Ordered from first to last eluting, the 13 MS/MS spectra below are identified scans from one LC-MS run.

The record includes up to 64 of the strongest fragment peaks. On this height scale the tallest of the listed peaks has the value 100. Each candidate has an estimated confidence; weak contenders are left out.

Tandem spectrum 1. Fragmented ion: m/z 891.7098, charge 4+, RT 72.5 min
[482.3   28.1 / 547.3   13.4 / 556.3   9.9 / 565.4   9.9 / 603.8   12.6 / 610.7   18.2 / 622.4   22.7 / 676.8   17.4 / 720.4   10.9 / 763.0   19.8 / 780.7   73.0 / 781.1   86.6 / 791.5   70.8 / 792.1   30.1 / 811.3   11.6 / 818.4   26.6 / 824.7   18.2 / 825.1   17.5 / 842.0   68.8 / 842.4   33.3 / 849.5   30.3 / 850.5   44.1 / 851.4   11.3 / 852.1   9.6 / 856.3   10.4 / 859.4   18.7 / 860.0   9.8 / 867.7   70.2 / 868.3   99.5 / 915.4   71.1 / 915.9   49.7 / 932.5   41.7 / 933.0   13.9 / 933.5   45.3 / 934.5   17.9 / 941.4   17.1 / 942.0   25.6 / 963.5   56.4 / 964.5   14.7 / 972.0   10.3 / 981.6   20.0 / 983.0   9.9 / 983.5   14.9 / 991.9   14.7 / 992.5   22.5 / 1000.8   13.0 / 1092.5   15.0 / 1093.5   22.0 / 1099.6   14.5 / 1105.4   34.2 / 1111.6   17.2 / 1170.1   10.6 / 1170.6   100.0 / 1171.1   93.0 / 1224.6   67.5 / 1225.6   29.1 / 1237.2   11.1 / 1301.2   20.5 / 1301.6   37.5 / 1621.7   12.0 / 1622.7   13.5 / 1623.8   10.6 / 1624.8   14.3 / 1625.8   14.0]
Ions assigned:
mz,ion
482.3,y7 2+
556.3,b10 2+ or b5-H2O
565.4,y3
622.4,y4
763.0,y9 2+
781.1,y17 3+
791.5,y10 2+
811.3,b15 2+
825.1,b20 3+
842.0,y11 2+
868.3,b16 2+
915.4,y12 2+
941.4,b17 2+
963.5,y7
964.5,y7 isotope
983.0,b18-H2O 2+
1000.8,b25 3+
1092.5,y8
1093.5,b10-H2O
1105.4,y26 3+
1111.6,b10
1170.6,y17 2+
1224.6,b11
1225.6,b11 isotope
1301.6,b21 2+
1621.7,b15
1622.7,b15 isotope
Proposed peptides:
- IHPEPDGTYTLPEGNLFTGK[+304.2071]EPDEGGGK[+304.2071], 0.90
Theoretical neutral mass: 3562.8077 Da
Source protein: Cytochrome (KY5_7053c, A0A291QK38)
Neutral mass: 3562.810 Da

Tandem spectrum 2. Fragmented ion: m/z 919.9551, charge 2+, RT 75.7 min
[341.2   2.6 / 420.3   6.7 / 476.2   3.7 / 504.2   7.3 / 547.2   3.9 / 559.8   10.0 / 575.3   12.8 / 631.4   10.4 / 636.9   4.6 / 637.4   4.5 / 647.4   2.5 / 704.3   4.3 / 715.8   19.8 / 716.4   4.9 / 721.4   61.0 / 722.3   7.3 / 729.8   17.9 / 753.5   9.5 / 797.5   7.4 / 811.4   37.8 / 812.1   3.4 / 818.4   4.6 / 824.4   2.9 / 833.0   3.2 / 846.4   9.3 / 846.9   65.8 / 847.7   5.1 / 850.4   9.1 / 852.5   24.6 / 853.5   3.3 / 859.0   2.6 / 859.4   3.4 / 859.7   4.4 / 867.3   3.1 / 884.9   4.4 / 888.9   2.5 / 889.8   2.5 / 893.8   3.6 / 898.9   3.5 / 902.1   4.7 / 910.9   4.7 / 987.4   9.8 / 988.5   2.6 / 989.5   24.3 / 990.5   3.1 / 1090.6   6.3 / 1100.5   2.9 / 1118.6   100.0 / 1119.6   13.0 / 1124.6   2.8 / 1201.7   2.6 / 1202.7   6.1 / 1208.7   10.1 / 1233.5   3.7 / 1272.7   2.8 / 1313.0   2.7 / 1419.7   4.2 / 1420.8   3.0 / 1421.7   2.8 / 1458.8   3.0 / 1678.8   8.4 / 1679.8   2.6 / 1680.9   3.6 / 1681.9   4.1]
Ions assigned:
mz,ion
420.3,b1
559.8,b7 2+
704.3,y6-NH3
721.4,y6
722.3,y6 isotope
729.8,b10 2+
753.5,b4
811.4,b11 2+
824.4,a5
846.9,b12 2+
850.4,y7
852.5,b5
853.5,b5 isotope
987.4,y8
988.5,y8 isotope
989.5,b6
990.5,b6 isotope
1090.6,a7
1100.5,b7-H2O
1118.6,b7
1119.6,b7 isotope
1233.5,y10
1272.7,b9
1419.7,y12
1420.8,y12 isotope
1458.8,b10
Proposed peptides:
- [+304.2071]-DSVFVHEPGWYAQ, 0.99
Theoretical neutral mass: 1837.8960 Da
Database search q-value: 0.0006
Source protein: Ferredoxin reductase (KY5_2526c, A0A291Q7Y9)
Neutral mass: 1837.896 Da

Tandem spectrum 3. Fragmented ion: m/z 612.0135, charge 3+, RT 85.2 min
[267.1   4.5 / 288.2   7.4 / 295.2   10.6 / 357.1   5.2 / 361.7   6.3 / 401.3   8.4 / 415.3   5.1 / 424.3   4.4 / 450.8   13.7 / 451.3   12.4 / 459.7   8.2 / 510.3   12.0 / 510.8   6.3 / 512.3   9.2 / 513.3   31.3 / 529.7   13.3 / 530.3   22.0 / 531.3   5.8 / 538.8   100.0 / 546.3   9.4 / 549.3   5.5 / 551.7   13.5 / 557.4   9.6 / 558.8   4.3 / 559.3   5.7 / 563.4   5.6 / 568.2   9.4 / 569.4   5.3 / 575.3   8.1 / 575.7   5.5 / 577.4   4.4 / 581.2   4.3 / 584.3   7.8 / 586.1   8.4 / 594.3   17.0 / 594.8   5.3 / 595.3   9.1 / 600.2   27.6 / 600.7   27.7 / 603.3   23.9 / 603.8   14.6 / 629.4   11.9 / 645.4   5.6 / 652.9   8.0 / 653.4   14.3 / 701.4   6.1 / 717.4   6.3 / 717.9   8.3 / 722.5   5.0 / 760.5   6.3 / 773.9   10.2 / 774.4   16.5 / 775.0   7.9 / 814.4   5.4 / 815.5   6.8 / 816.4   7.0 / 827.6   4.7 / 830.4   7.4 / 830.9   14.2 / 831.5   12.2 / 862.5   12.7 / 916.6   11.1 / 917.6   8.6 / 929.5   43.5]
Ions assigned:
mz,ion
288.2,y2
401.3,y3
459.7,b7 2+
510.3,b8 2+
512.3,y4-H2O
513.3,y4-NH3
530.3,y4
531.3,y4 isotope
546.3,b3
568.2,b9 2+
594.3,b10-H2O 2+
603.3,b10 2+
629.4,y5
645.4,b4
652.9,b11 2+
717.4,b12 2+
760.5,b5
774.4,b13 2+
815.5,y7
830.9,b14 2+
916.6,y8
Proposed peptides:
- [+304.2071]-AVAVDSATDAVELLR, 0.99
Theoretical neutral mass: 1833.0168 Da
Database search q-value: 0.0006
Source protein: Aldehyde dehydrogenase, PaaZ (KY5_4116c, A0A291QCD0)
Neutral mass: 1833.019 Da

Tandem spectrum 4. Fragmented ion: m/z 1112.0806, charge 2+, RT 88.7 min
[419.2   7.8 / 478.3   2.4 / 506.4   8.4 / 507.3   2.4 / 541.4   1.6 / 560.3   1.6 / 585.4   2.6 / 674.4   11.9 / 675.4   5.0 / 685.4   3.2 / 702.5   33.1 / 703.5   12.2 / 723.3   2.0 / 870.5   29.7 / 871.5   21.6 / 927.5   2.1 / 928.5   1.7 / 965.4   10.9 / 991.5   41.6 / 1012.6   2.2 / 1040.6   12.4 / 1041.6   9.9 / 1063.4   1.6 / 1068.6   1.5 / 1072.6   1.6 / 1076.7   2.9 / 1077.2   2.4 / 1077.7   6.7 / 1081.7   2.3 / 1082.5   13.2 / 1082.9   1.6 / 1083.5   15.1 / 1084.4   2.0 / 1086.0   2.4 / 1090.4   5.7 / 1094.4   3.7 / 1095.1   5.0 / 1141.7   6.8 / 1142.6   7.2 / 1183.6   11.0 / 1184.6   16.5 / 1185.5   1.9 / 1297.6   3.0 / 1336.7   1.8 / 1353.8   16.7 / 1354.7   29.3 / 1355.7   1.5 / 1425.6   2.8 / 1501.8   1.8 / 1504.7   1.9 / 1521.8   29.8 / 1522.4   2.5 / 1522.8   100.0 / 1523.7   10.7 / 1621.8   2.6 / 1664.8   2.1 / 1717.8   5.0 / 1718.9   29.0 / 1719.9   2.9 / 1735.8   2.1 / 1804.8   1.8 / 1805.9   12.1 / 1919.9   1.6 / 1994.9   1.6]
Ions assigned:
mz,ion
419.2,b1
478.3,a2
506.4,b2
507.3,b2 isotope
560.3,y5
585.4,b3-H2O
674.4,a4
685.4,b4-NH3
702.5,b4
703.5,b4 isotope
723.3,y6
870.5,y7 or b6
927.5,b7
1012.6,a8
1040.6,b8
1041.6,b8 isotope
1082.5,y9
1141.7,b9
1183.6,y10
1353.8,b11 or y12
1521.8,y14
Proposed peptides:
- [+304.2071]-NSPVPAGITPDFYAGWAR, 0.99
Theoretical neutral mass: 2222.1445 Da
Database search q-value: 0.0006
Source protein: Flagellar hook-length control protein FliK (KY5_7610, A0A291QM47)
Neutral mass: 2222.147 Da

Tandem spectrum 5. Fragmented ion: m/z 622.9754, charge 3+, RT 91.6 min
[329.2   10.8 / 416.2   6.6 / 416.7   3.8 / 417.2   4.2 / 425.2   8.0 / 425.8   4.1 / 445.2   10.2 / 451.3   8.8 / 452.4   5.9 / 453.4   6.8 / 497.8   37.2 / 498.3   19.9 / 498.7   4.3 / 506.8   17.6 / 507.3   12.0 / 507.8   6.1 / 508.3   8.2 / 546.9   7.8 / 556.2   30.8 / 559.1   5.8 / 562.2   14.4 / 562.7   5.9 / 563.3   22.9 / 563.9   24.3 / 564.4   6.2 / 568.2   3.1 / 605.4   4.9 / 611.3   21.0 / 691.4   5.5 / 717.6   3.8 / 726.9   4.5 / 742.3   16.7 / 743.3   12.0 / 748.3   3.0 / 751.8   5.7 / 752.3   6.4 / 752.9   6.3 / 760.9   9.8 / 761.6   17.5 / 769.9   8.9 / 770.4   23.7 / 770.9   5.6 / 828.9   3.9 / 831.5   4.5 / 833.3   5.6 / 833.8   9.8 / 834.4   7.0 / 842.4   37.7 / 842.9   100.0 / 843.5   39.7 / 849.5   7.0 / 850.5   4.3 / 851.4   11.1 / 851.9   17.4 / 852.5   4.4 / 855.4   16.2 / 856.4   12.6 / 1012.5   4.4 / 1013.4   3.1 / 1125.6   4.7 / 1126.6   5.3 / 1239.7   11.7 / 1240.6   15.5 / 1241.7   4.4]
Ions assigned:
mz,ion
329.2,y2
416.2,y3
445.2,b2-H2O
497.8,b7-H2O 2+
506.8,b7 2+
562.2,b3
563.3,b8 2+
611.3,b9-H2O 2+
691.4,b4
742.3,y6
748.3,b5
760.9,b12-H2O 2+
770.4,b12 2+
831.5,b6-H2O
842.4,b13-H2O 2+
849.5,b6
850.5,b6 isotope
851.4,b13 2+
855.4,y7
1012.5,b7
1013.4,b7 isotope
1125.6,b8
1239.7,b9
Proposed peptides:
- [+304.2071]-TGVEGTYLNPDSYF, 0.90
Theoretical neutral mass: 1865.9008 Da
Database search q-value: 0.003
Source protein: Maltose/maltodextrin ABC transporter, substrate binding periplasmic protein MalE (KY5_2223, A0A291Q685)
Neutral mass: 1865.904 Da

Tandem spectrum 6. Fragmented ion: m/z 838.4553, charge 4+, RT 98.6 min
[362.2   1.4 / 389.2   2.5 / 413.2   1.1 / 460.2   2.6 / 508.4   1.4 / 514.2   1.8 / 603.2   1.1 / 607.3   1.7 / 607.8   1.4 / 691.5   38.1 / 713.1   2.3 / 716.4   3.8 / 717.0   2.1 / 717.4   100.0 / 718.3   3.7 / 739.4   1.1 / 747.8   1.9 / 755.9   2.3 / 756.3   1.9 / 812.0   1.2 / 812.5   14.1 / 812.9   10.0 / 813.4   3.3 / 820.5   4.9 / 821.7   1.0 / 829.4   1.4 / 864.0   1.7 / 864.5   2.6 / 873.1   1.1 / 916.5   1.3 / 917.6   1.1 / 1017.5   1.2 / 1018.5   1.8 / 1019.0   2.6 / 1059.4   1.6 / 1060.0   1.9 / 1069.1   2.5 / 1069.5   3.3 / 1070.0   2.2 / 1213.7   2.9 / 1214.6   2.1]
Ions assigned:
mz,ion
691.5,b11 2+
716.4,y6
755.9,b12 2+
812.9,b13 2+
1069.1,b17 2+
1213.7,y11
1214.6,y11 isotope
Proposed peptides:
- [+304.2071]-AGQVHAVPFGLEIPWETPVTSIDGQQLR isolated at M+1, 0.90
Theoretical neutral mass: 3348.7791 Da
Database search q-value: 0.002
Source protein: Putative sporulation-control protein (KY5_1696, A0A291Q5K7)
Neutral mass: 3349.792 Da (M+1 peak)

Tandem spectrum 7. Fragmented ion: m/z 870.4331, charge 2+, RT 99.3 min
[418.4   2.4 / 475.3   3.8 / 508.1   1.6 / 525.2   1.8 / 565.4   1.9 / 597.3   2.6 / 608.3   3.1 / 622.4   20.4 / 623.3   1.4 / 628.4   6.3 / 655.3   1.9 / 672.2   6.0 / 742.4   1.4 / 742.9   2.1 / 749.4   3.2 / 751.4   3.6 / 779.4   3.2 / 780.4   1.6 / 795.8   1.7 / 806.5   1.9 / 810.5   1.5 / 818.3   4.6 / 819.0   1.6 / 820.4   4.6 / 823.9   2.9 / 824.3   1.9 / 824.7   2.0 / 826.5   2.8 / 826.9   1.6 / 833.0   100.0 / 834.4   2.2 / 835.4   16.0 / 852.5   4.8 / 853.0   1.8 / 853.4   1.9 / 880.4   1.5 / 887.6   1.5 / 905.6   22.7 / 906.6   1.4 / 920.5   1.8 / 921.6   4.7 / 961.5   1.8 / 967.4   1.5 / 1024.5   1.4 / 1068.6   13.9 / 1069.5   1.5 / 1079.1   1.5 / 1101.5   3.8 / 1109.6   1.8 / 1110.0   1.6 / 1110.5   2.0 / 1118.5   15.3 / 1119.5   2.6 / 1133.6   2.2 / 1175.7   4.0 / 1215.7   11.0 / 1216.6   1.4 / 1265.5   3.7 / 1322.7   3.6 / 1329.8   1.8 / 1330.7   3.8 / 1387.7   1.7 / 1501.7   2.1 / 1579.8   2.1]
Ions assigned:
mz,ion
475.3,b2
525.2,y5
622.4,b3
623.3,b3 isotope
672.2,y6
818.3,y7-NH3
835.4,y7
905.6,b6
906.6,b6 isotope
1068.6,b7
1069.5,b7 isotope
1101.5,y10-NH3
1118.5,y10
1119.5,y10 isotope
1215.7,b8
1216.6,b8 isotope
1265.5,y11
1330.7,b9
1387.7,b10
1501.7,b11
Proposed peptides:
- [+304.2071]-GLFPSVYFDGNYG, 0.99
Theoretical neutral mass: 1738.8527 Da
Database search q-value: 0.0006
Source protein: Vanadium chloroperoxidase (KY5_2585c, A0A291Q7Z3)
Neutral mass: 1738.852 Da

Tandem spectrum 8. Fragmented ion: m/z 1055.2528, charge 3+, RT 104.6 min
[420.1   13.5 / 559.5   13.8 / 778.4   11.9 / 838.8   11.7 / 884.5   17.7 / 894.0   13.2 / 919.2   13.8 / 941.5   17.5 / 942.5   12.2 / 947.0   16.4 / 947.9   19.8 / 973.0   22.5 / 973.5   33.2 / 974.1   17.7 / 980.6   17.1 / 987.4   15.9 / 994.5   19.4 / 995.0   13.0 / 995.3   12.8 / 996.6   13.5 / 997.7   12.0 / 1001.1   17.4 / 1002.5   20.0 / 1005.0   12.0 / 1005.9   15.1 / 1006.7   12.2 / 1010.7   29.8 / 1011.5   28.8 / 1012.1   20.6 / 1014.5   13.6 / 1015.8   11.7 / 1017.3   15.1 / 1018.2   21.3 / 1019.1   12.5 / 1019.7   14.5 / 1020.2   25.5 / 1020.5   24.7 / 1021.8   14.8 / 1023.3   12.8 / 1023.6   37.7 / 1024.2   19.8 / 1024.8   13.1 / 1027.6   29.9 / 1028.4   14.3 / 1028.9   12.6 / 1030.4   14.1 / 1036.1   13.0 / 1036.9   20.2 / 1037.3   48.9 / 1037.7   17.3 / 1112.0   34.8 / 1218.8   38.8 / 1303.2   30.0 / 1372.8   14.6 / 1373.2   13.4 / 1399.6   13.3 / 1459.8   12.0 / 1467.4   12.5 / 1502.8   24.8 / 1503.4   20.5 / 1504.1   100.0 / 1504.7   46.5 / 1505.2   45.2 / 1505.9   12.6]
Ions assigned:
mz,ion
420.1,b1
559.5,y5
778.4,b5
884.5,y8
941.5,y9
942.5,y9 isotope
947.0,b12 2+
973.0,y15 2+
1030.4,y16 2+
1112.0,b15 2+
1218.8,b9
1303.2,b19 2+
1399.6,y13
1459.8,b22 2+
Proposed peptides:
- [+304.2071]-DGTSLLVLDLK[+304.2071]EEAEGPLDELAAR isolated at M+1, 0.90
Theoretical neutral mass: 3161.7317 Da
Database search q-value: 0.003
Source protein: DUF1269 domain-containing protein (KY5_8066c, A0A291QNH1)
Neutral mass: 3162.737 Da (M+1 peak)

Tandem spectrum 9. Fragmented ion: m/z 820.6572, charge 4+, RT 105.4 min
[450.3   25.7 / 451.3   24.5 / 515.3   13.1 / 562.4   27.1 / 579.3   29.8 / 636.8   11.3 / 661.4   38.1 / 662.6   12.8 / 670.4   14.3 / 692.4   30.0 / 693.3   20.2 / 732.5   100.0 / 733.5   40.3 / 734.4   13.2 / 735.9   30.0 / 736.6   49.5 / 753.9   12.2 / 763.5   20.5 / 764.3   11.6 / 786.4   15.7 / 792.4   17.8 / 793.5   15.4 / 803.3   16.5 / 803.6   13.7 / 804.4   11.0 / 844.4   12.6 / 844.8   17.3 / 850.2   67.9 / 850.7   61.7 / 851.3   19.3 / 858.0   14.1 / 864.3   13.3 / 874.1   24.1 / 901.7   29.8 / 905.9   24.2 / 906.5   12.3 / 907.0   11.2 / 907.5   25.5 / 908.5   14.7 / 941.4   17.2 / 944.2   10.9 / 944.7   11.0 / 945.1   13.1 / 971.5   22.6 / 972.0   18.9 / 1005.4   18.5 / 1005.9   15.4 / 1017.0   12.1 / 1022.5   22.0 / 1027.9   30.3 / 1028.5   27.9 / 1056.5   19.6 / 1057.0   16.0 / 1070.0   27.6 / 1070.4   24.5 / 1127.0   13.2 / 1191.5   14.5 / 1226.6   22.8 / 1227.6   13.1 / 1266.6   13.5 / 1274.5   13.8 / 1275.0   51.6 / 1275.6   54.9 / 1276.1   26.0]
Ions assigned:
mz,ion
450.3,y4
562.4,b3
579.3,y5
661.4,b4
662.6,b4 isotope
670.4,y13 2+
692.4,y6
732.5,b5
733.5,b5 isotope
763.5,y7 or y15 2+
905.9,y17 2+
907.5,y9
908.5,y9 isotope
1022.5,y10
1027.9,b17 2+
1226.6,y12
1227.6,y12 isotope
1275.0,y24 2+
Proposed peptides:
- [+304.2071]-SVAVAPAELEQAFDEGIGFDGSAIEGFAR plus a sodium ion in place of a proton (+21.982 Da), site not determined, 0.90
Source protein: Glutamine synthetase type I (KY5_2234c, A0A291Q6M2)
Neutral mass: 3278.600 Da

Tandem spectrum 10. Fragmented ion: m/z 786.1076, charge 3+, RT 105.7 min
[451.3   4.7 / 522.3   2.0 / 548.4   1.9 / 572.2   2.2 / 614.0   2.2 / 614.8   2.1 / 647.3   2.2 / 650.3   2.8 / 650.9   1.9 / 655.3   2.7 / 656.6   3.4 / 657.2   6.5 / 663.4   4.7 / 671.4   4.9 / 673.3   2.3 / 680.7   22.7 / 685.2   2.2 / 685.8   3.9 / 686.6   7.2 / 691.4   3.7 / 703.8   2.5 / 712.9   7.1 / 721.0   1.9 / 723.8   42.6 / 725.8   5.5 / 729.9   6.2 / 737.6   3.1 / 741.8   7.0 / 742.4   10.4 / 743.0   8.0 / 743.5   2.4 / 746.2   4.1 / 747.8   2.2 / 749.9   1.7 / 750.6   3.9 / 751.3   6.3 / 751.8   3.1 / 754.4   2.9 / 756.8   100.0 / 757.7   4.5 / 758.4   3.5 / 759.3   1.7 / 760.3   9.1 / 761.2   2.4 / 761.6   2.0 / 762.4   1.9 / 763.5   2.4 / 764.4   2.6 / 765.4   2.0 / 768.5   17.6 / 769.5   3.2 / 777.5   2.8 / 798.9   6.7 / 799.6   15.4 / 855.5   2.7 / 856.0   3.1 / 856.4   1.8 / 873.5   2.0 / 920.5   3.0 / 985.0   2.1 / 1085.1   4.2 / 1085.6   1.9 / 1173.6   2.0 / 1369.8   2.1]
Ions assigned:
mz,ion
647.3,y6
650.3,b9 2+
742.4,b11 2+ or y7-H2O
760.3,y7
761.2,y7 isotope
873.5,y8
Proposed peptides:
- [+304.2071]-RPQNSVELAALILEEAEVA, 0.85
Theoretical neutral mass: 2355.2970 Da
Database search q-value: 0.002
Source protein: Aminotransferase (KY5_4777c, A0A291QEE0)
Neutral mass: 2355.301 Da

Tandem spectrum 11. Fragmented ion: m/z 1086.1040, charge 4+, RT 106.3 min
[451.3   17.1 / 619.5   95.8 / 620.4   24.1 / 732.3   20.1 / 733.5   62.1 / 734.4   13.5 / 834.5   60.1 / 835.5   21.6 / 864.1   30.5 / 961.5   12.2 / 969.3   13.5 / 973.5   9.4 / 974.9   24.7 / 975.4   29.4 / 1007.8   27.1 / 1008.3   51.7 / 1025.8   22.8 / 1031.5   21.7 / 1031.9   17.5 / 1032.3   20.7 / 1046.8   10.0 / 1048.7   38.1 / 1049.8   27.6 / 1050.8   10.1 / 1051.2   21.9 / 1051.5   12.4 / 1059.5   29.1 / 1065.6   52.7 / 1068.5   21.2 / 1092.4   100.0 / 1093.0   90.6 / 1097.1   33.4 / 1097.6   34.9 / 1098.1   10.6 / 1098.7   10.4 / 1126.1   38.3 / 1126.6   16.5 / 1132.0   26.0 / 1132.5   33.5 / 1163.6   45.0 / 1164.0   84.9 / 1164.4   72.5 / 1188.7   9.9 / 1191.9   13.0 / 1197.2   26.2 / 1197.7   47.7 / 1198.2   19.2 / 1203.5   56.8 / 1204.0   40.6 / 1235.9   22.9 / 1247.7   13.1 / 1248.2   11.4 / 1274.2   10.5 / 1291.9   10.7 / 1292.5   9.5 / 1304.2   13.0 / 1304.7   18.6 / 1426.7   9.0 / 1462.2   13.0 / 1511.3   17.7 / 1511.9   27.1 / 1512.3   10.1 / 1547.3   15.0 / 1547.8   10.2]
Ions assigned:
mz,ion
451.3,y1
619.5,y3
620.4,y3 isotope
733.5,y4
834.5,y5
835.5,y5 isotope
961.5,b13 2+
1031.5,y17 2+
1048.7,y7
1049.8,y7 isotope
1065.6,b8
1093.0,y26 3+
1097.1,b16 2+
1197.2,b18 2+ or y29 3+
1247.7,b19 2+
1304.7,b20 2+
1426.7,b22 2+ or y22 2+
1462.2,b23 2+
1511.3,b24 2+
1547.3,b25 2+
Proposed peptides:
- [+304.2071]-ASSDSELAPVLDK[+304.2071]DGVSLTIDEAVATVTLTNPAK[+304.2071] isolated at M+1, 0.90
Theoretical neutral mass: 4339.3832 Da
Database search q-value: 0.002
Source protein: Enoyl-CoA hydratase (KY5_1755c, A0A291Q5L4)
Neutral mass: 4340.387 Da (M+1 peak)

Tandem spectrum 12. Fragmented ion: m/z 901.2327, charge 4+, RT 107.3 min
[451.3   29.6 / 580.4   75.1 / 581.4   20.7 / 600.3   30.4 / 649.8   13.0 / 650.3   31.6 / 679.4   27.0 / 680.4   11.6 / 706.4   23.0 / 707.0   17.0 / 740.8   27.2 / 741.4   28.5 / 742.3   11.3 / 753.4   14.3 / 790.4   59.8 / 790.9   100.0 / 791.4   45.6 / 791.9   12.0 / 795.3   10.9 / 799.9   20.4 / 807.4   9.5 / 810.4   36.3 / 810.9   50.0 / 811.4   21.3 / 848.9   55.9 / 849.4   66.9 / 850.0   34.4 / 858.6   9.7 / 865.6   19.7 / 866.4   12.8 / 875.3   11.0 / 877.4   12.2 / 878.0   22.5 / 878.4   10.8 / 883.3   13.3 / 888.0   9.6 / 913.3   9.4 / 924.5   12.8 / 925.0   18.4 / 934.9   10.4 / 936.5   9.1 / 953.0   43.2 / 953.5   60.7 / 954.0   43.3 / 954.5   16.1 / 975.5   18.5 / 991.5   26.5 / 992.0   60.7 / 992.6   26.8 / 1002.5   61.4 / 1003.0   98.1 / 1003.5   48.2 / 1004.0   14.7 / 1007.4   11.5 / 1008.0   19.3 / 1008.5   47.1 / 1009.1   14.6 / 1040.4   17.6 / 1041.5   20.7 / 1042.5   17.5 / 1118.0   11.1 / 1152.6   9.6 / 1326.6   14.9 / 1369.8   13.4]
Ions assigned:
mz,ion
451.3,y1
580.4,y2
581.4,y2 isotope
679.4,y3
680.4,y3 isotope
810.4,y11 2+
849.4,b13 2+
865.6,y4
866.4,y4 isotope
877.4,b14 2+
925.0,y13 2+
934.9,b15 2+
936.5,y5
953.5,y14 2+
992.0,b16 2+
1003.0,y15 2+
1152.6,y18 2+
Proposed peptides:
- [+304.2071]-TYYAPNNAVLSVVGDIDPEQTLAWVEK[+304.2071] isolated at M+1, 0.90
Theoretical neutral mass: 3599.9009 Da
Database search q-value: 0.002
Source protein: Zinc protease (KY5_5973, A0A291QH06)
Neutral mass: 3600.902 Da (M+1 peak)

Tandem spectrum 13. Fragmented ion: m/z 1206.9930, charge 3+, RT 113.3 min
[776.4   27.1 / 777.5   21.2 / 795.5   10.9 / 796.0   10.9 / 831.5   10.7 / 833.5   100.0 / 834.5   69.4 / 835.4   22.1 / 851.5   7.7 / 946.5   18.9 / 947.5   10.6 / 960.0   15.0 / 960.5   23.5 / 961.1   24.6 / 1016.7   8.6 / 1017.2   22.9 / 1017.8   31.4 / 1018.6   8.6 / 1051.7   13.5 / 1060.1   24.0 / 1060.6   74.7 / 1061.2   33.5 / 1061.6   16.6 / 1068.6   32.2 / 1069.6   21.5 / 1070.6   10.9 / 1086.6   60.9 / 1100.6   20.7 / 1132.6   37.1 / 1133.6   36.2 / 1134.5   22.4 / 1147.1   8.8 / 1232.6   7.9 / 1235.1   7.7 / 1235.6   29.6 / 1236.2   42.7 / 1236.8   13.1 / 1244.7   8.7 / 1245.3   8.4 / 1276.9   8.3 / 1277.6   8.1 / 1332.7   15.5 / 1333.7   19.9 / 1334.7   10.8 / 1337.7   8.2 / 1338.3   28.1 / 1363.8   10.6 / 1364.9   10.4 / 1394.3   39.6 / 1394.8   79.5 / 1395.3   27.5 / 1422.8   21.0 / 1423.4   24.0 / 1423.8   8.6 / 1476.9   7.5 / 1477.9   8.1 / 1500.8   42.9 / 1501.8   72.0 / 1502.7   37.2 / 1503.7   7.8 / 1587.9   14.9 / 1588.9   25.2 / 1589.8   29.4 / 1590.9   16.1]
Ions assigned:
mz,ion
776.4,y6
795.5,b13 2+
833.5,y7
834.5,y7 isotope
946.5,y8
947.5,y8 isotope
960.0,b16 2+
1016.7,b17 2+
1017.8,y9
1018.6,y9 isotope
1060.1,b18 2+
1068.6,b8
1069.6,b8 isotope
1132.6,y10
1235.1,b22-H2O 2+
1332.7,y12
1363.8,b11
1364.9,b11 isotope
1476.9,b12
1477.9,b12 isotope
1500.8,y14
1587.9,y15
Proposed peptides:
- M[+15.9949]STAATGK[+304.2071]PVVLIAEELSPATVDALGPDFEIR, 0.90
Theoretical neutral mass: 3617.9187 Da
Source protein: D-3-phosphoglycerate dehydrogenase (KY5_5674, A0A291QGG2)
Neutral mass: 3617.957 Da

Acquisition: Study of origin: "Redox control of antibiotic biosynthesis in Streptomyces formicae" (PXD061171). The analysed material came from Streptomyces formicae. Recorded for this sample: material: whole-cell biomass; medium: SFM agar; time: 5 days growth. Digestion protease: trypsin. Fragmentation by CID; spectra measured on Orbitrap Eclipse. Expect fragment mass errors of up to 0.5 m/z.